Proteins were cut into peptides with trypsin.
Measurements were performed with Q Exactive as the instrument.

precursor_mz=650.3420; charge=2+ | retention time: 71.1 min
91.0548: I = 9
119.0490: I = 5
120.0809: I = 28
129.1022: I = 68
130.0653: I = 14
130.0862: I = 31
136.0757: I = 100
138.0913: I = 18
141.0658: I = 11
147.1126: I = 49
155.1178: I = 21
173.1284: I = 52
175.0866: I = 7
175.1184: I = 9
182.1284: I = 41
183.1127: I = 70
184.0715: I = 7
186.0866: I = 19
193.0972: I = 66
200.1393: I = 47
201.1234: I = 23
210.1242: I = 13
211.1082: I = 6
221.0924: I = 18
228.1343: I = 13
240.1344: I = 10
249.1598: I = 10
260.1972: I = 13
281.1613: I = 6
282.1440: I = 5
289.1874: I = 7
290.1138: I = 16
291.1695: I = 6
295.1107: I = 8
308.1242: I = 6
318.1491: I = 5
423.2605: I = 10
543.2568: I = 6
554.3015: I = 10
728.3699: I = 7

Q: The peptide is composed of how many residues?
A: 11 residues in total.

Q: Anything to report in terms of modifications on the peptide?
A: Modifications to report: none.

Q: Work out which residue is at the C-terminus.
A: It is lysine (K).

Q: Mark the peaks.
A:
- 147.1126: y1
- 260.1972: y2
- 423.2605: y3
- 554.3015: y4
- 228.1343: b2
- 129.1022: y1-H2O
- 130.0862: y1-NH3
- 210.1242: b2-H2O
- 211.1082: b2-NH3
- 281.1613: b3-H2O
- 282.1440: b3-NH3
- 543.2568: b5-NH3
- 728.3699: b7-H2O
- 200.1393: a2
- 318.1491: int. SVM
- 120.0809: F immonium
- 136.0757: Y immonium

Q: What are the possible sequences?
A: QVANFSVMYIK (0.99)